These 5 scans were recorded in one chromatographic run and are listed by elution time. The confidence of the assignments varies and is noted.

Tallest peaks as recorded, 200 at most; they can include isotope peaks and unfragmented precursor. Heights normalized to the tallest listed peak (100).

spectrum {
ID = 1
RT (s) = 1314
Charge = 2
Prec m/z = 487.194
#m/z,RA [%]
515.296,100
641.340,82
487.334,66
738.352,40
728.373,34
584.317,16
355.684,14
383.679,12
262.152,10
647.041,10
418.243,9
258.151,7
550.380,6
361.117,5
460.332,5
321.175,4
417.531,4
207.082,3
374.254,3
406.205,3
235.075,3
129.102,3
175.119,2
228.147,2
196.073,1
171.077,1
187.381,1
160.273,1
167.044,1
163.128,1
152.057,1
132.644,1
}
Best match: M(+15.99)SGS(+79.97)PGVSR
Posterior probability: 0.99
Chemical formula: C34H61N12O17PS | Cleavages seen: 5 of 8 | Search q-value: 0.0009 | Order taken from the database: M1-S2, G3-S4, G6-V7
Peak assignments: 175.12 [y1], 262.15 [y2], 418.24 [y4], 515.30 [y5], 258.15 [y5++], 235.08 [b2], 584.32 [y6-H3PO4], 641.34 [y7-H3PO4], 321.18 [y7-H3PO4++], 728.37 [y8-H3PO4], 171.08 [b2-CH4SO], 361.12 [b4-H3PO4], 207.08 [a2]

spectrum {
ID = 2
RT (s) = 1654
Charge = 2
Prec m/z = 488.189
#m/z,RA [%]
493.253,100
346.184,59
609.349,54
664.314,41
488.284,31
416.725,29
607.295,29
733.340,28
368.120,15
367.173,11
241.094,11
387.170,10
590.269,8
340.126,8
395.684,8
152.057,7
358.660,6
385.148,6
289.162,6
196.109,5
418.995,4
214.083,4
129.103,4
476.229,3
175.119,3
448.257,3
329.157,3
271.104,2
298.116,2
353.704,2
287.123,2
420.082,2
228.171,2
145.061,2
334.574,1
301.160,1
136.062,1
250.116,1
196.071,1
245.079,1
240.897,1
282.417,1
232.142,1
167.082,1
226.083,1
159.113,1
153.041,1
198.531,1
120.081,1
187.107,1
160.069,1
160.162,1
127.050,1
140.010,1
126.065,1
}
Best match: SGS(+79.97)GNFGGGR
Posterior probability: 0.99
Chemical formula: C35H55N14O17P | Cleavages seen: 8 of 9 | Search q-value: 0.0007 | Order taken from the database: S1-G2
Peak assignments: 175.12 [y1], 232.14 [y2], 289.16 [y3], 346.18 [y4], 493.25 [y5], 607.30 [y6], 664.31 [y7], 145.06 [b2], 329.16 [y4-NH3], 476.23 [y5-NH3], 590.27 [y6-NH3], 733.34 [y8-H3PO4], 367.17 [y8-H3PO4++], 395.68 [y9-H3PO4++], 127.05 [b2-H2O], 214.08 [b3-H3PO4], 271.10 [b4-H3PO4], 385.15 [b5-H3PO4], 120.08 [imm(F)]

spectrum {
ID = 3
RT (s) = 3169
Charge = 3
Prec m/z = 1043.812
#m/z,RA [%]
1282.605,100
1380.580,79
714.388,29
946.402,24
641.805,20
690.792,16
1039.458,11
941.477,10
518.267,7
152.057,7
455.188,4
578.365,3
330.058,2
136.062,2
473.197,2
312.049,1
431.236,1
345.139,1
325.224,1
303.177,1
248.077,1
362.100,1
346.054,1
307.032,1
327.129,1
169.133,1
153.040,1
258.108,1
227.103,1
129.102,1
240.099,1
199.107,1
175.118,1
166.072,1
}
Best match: QSEQPVKPVGPVMDDAAPEDSAS(+79.97)PVSQQR
Posterior probability: 0.75
Lower-ranked matches: QSEQPVKPVGPVMDDAAPEDS(+79.97)ASPVSQQR 0.15
Peak assignments (best match): 175.12 [y1], 303.18 [y2], 431.24 [y3], 518.27 [y4], 714.39 [y6], 1039.46 [y9], 1380.58 [y12], 690.79 [y12++], 345.14 [b3], 473.20 [b4], 941.48 [y9-H3PO4], 1282.61 [y12-H3PO4], 641.81 [y12-H3PO4++], 327.13 [b3-H2O], 455.19 [b4-H2O], 199.11 [int. PE-CO], 227.10 [int. PE], 240.10 [int. EQ-H2O], 258.11 [int. EQ], 325.22 [int. PVK], 362.10 [int. MDD], 578.37 [int. PVKPVG]

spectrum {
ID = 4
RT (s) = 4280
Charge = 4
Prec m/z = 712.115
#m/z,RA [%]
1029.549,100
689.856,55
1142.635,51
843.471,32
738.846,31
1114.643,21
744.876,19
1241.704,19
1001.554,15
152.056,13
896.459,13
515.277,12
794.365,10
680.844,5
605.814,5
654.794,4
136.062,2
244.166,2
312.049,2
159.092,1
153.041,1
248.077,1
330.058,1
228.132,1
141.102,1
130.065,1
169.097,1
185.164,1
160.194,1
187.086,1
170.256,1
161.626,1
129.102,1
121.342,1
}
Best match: LIRPEYAWIVQPASGAVSDRPGAS(+79.97)PK
Posterior probability: 0.75
Lower-ranked matches: LIRPEYAWIVQPASGAVS(+79.97)DRPGASPK 0.15
Peak assignments (best match): 244.17 [y2], 654.79 [y13++], 738.85 [y15++], 843.47 [b7], 1029.55 [b8], 515.28 [b8++], 1142.64 [b9], 1241.70 [b10], 129.10 [y1-H2O], 896.46 [y9-H3PO4], 605.81 [y13-H3PO4++], 689.86 [y15-H3PO4++], 794.37 [y16-NH3++], 1001.55 [a8], 1114.64 [a9], 141.10 [int. PA-CO], 169.10 [int. PA], 228.13 [int. VQ], 159.09 [imm(W)]

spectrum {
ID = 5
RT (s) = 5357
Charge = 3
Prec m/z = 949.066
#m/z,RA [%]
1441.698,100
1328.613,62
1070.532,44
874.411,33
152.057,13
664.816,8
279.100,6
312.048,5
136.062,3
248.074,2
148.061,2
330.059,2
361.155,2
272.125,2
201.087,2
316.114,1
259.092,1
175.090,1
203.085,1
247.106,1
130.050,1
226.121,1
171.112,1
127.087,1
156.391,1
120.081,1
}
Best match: SC(+57.02)LLDREPVEELSDS(+79.97)AGEEVAEAME
Posterior probability: 0.65
Lower-ranked matches: SC(+57.02)LLDREPVEELS(+79.97)DSAGEEVAEAME 0.20
Peak assignments (best match): 148.06 [y1], 279.10 [y2], 248.07 [b2], 361.16 [b3], 874.41 [b7], 1070.53 [b9], 1328.61 [b11], 664.82 [b11++], 1441.70 [b12], 130.05 [y1-H2O], 171.11 [int. VA], 175.09 [int. AM-CO], 201.09 [int. AE], 203.09 [int. AM], 259.09 [int. EE], 272.13 [int. AEA], 316.11 [int. GEE]

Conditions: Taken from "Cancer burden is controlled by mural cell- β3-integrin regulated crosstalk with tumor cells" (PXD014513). Origin (species): Mus musculus. The sample: extract: TiO2 phosphopeptide enrichment. Digestion was done with trypsin. Mass spectrometer: Q Exactive Plus.